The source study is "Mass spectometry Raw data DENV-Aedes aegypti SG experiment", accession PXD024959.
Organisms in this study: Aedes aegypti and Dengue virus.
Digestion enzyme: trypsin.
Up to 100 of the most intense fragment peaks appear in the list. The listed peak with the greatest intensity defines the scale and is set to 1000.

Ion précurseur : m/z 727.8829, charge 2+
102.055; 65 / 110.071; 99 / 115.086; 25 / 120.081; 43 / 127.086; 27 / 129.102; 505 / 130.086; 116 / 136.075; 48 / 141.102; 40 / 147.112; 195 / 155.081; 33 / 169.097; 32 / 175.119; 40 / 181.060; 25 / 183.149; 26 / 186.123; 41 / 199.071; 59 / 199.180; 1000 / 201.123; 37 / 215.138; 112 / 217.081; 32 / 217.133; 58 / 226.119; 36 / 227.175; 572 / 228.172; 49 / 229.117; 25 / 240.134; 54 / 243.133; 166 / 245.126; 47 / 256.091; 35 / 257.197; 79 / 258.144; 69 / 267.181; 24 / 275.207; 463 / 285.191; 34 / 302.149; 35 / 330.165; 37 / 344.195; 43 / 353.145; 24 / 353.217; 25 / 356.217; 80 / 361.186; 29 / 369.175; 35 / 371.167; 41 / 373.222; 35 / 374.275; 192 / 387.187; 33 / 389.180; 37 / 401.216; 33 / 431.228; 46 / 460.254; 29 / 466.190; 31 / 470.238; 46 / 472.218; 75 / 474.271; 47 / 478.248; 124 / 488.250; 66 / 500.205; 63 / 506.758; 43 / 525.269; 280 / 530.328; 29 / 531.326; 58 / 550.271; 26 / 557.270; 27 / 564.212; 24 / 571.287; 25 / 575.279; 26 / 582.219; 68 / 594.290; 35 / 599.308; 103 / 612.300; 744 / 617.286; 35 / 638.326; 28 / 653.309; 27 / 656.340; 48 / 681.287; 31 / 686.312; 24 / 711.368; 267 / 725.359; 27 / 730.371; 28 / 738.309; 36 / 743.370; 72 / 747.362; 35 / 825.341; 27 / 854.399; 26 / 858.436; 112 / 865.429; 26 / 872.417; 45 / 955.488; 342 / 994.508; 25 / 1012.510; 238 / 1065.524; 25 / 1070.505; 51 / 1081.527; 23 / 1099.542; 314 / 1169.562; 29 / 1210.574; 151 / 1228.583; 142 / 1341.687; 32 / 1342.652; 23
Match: ILESGPFVSC[Trioxidation]VKK
Posterior probability: 0.90
Could also be: -
PTMs: trioxidation on C10 | Monoisotopic mass: 1453.7487 Da | Mass error: +1.8 ppm | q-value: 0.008
Interpreted peaks: 147.112 y1 | 275.207 y2 | 374.275 y3 | 525.269 y4 | 612.300 y5 | 711.368 y6 | 858.436 y7 | 955.488 y8 | 478.248 y8(2+) | 1012.510 y9 | 506.758 y9(2+) | 1099.542 y10 | 550.271 y10(2+) | 1228.583 y11 | 227.175 b2 | 356.217 b3 | 129.102 y1-18 | 130.086 y1-17 | 257.197 y2-18 | 594.290 y5-18 | 994.508 y9-18 | 1081.527 y10-18 | 1210.574 y11-18 | 199.180 a2 | 127.086 int GP-28 | 155.081 int GP | 199.071 int ES-18 | 215.138 int LE-28 | 217.081 int ES | 217.133 int PF-28 | 228.172 int VK | 243.133 int LE | 245.126 int PF | 302.149 int GPF | 330.165 int LES | 344.195 int PFV | 387.187 int LESG | 389.180 int SGPF | 401.216 int GPFV | 431.228 int PFVS | 582.219 int PFVSC[Trioxidation] | 681.287 int PFVSC[Trioxidation]V | 102.055 Imm-E | 120.081 Imm-F